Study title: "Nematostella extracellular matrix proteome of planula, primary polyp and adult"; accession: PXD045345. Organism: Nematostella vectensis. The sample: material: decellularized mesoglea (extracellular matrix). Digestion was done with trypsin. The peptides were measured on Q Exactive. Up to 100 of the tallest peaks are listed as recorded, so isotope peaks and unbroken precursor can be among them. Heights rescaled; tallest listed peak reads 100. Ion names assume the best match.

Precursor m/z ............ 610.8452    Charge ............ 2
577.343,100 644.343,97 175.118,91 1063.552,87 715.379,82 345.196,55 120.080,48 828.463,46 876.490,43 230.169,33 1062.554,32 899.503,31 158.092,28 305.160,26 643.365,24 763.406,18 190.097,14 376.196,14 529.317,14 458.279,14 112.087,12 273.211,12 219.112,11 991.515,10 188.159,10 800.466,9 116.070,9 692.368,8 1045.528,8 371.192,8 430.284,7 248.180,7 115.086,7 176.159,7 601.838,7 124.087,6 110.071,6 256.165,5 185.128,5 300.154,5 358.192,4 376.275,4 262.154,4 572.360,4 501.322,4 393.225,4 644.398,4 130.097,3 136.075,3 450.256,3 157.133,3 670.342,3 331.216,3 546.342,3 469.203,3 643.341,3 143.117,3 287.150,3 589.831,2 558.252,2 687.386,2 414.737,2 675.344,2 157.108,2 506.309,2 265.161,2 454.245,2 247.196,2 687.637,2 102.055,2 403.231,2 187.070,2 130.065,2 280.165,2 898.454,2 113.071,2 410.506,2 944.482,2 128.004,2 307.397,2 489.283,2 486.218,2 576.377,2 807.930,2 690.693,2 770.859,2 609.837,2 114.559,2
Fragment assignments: 175.118 (y1) | 393.225 (y3) | 506.309 (y4) | 577.343 (y5) | 692.368 (y6) | 763.406 (y7) | 876.490 (y8) | 345.196 (b1) | 458.279 (b2) | 529.317 (b3) | 644.343 (b4) | 715.379 (b5) | 828.463 (b6) | 899.503 (b7) | 157.108 (y1-H2O) | 158.092 (y1-NH3) | 305.160 (y2-NH3) | 376.196 (y3-NH3) | 489.283 (y4-NH3) | 675.344 (y6-NH3) | 430.284 (a2) | 501.322 (a3) | 687.386 (a5) | 800.466 (a6) | 601.838 (p-H2O 2+) | 157.133 (int LA-CO) | 185.128 (int LA) | 187.070 (int AD) | 219.112 (int AF) | 256.165 (int ALA) | 300.154 (int LAD) | 371.192 (int LADA) | 403.231 (int ALAF) | 112.087 (imm R-NH3) | 120.080 (imm F) | 230.169 (intact tag)
Sequences that fit:
1. [TMT6plex]-DLADALAFR (secure)
Theoretical neutral mass: 1219.6764 Da; Intensity explained: 72%; Bond coverage: 8 of 8; Source protein: L-2-hydroxyglutarate dehydrogenase, mitochondrial (v1g172254, A7SMW7); Location: 340-348; Measured neutral mass: 1219.676 Da